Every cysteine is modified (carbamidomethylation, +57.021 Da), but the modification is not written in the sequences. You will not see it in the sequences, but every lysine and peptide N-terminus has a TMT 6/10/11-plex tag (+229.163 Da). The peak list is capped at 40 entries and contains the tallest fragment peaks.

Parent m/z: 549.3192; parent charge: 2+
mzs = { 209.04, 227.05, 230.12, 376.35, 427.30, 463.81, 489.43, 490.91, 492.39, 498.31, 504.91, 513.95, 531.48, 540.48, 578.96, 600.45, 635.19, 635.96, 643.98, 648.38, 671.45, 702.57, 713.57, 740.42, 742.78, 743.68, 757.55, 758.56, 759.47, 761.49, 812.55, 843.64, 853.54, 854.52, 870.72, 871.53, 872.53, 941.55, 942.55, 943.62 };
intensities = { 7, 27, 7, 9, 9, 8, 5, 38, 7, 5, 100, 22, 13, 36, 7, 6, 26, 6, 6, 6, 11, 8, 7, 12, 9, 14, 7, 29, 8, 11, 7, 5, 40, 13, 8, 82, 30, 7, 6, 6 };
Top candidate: AWIASLHA, probability 0.99
Precursor mass error: +0.6 ppm | Explained intensity: 63% | Bonds covered: 5 of 7 | Protein match: HAD-superfamily hydrolase subfamily IA, variant 3 (Synpcc7942_1885, Q31M04) | Residues: 77-84 | Observed mass: 1096.624 Da | Termini: one end was not made by the enzyme
Peak identities: 209.04 y2-H2O; 227.05 y2; 427.30 y4; 498.31 y5; 504.91 b7++; 540.48 precursor-H2O++; 600.45 b3; 671.45 b4; 740.42 b5-H2O; 758.56 b5; 759.47 b5 M+1; 843.64 a6; 853.54 b6-H2O; 854.52 b6-H2O M+1; 871.53 b6; 872.53 b6 M+1

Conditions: This one is from Synechococcus elongatus PCC 7942 = FACHB-805. Digestion protease: trypsin. Acquired on Orbitrap Fusion Lumos with CID. Fragments were measured at unit resolution, so match them within 0.5 m/z.